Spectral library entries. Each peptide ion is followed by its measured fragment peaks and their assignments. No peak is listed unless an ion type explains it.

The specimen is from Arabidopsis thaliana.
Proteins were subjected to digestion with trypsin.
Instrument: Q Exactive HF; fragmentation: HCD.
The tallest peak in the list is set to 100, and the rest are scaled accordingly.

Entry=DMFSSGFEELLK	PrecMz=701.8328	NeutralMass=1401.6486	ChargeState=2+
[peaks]
104.054  5 <imm. M> | 120.081  100 <imm. F> | 129.103  17 <y1-H2O> |
130.086  7 <y1-NH3> | 147.113  22 <y1> | 207.112  7 <int. FS-CO> |
219.080  74 <a2> | 235.108  19 <int. FS> | 247.075  58 <b2> |
394.143  6 <b3> | 569.786  6 <y10-H2O++> | 835.455  17 <y7> |
922.488  28 <y8> | 1009.520  53 <y9> | 1156.586  22 <y10>
//
Probability: 99%

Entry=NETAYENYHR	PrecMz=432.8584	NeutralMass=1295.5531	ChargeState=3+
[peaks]
102.055  21 <imm. E> | 110.072  50 <imm. H> | 136.076  100 <imm. Y> |
175.119  37 <y1> | 216.098  19 <a2> | 226.081  18 <b2-H2O> |
238.125  5 <y3++> | 244.093  9 <b2> | 312.177  19 <y2> |
350.660  7 <y5-H2O++> | 359.667  14 <y5++> | 441.198  45 <y6++> |
475.241  18 <y3> | 476.718  14 <y7++> | 527.243  6 <y8++> |
589.284  33 <y4> | 701.303  8 <y5-NH3> | 718.330  40 <y5> |
881.391  26 <y6>
//
Probability: 99%

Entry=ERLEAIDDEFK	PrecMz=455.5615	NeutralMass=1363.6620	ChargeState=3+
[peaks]
102.055  6 <a1> | 120.081  15 <imm. F> | 129.102  28 <y1-H2O> |
130.086  13 <y1-NH3> | 147.113  23 <y1> | 203.066  3 <int. DD-CO> |
231.061  11 <int. DD> | 245.075  4 <int. DE> | 268.139  5 <b2-H2O> |
269.125  4 <b2-NH3> | 286.152  7 <b2> | 294.181  32 <y2> |
360.104  23 <int. DDE> | 381.224  9 <b3-H2O> | 399.236  6 <b3> |
405.214  11 <y3-H2O> | 500.282  7 <a4> | 510.268  11 <b4-H2O> |
528.278  50 <b4> | 538.250  19 <y4> | 571.321  16 <a5> |
581.305  21 <b5-H2O> | 599.315  100 <b5> | 653.278  86 <y5> |
712.398  6 <b6> | 766.364  9 <y6> | 837.398  4 <y7>
//
Probability: 99%